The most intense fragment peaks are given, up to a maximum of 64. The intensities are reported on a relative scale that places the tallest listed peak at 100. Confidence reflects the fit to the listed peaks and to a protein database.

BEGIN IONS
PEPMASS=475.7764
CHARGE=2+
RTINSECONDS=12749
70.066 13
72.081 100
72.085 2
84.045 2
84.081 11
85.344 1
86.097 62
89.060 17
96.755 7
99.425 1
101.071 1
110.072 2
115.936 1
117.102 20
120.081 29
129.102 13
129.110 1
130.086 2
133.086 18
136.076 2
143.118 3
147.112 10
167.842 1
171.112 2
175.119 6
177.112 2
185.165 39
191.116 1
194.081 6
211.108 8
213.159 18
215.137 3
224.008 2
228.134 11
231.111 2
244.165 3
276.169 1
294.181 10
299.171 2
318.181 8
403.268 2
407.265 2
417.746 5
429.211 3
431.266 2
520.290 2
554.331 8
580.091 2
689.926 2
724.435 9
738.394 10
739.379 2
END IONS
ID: LVAFTPFR (0.55)
Matched peaks: y1 (175.12) | y4 (520.29) | y6 (738.39) | b2 (213.16) | b4 (431.27) | a2 (185.17) | a4 (403.27) | internal VA-CO (143.12) | internal VA (171.11) | internal VAF (318.18) | P immonium (70.07) | V immonium (72.08) | L/I immonium (86.10) | F immonium (120.08)
Looks chimeric with: VQAVFLFK (2+, m/z 476.29): y1 (147.11) | b2 (228.13) | y2 (294.18) | b3 (299.17) | y3 (407.27) | y4 (554.33) | y6 (724.44)

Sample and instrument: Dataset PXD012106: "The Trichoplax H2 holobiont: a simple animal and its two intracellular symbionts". Sampled organism(s): Trichoplax sp. H2. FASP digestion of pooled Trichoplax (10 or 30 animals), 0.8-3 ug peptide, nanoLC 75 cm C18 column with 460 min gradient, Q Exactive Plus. Experimental condition: material: whole animals. Enzyme used for proteolysis: trypsin. Fragmentation = HCD.